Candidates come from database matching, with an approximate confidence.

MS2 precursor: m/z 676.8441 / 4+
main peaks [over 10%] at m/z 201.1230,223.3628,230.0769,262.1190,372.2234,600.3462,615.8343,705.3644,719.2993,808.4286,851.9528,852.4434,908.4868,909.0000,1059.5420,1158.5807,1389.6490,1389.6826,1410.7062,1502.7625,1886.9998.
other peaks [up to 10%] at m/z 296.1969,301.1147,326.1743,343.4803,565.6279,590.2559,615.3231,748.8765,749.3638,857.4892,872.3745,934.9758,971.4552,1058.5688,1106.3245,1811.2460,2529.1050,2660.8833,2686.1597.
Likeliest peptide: AAADNFEVALSLIC[Carbamidomethyl]AVSDKEPEKAR
P(correct): 0.99
Formula: C116H190N32O40S
Calculated monoisotopic mass: 2703.3538 Da
Cleavages seen: 12 of 24
From protein: Luciferase-like monooxygenase family protein (mer, A0A060HGF9)
Location: 198-222
Species: Nitrososphaera viennensis
Observed mass: 2703.347 Da
Peak labels:
201.1230,internal-LS
230.0769,internal-DN
262.1190,internal-NF
301.1147,internal-ADN
590.2559,b(6)+
600.3462,y(5)+
615.3231,y(11)++
719.2993,b(7)+
808.4286,y(14)++
851.9528,y(15)++
857.4892,y(7)+
872.3745,b(9)-NH3+
908.4868,y(16)++
1059.5420,y(9)+
1389.6826,y(12)+
1502.7625,y(13)+
1886.9998,y(17)+

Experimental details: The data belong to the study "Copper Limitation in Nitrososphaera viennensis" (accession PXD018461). The sample under study is from Nitrososphaera viennensis EN76. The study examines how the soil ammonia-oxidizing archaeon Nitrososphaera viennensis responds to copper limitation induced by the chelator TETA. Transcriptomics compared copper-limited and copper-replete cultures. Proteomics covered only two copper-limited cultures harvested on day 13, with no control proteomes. Recorded for this sample: strain: EN76; material: cells; treatment: copper limitation (TETA chelator); time: 13 days; extract: TRIzol protein extract. Enzymatic digestion was performed using trypsin. The mass spectrometer was Q Exactive Plus. Peaks come from MaxQuant's processed lists, in which most multiply charged fragments are given as 1+.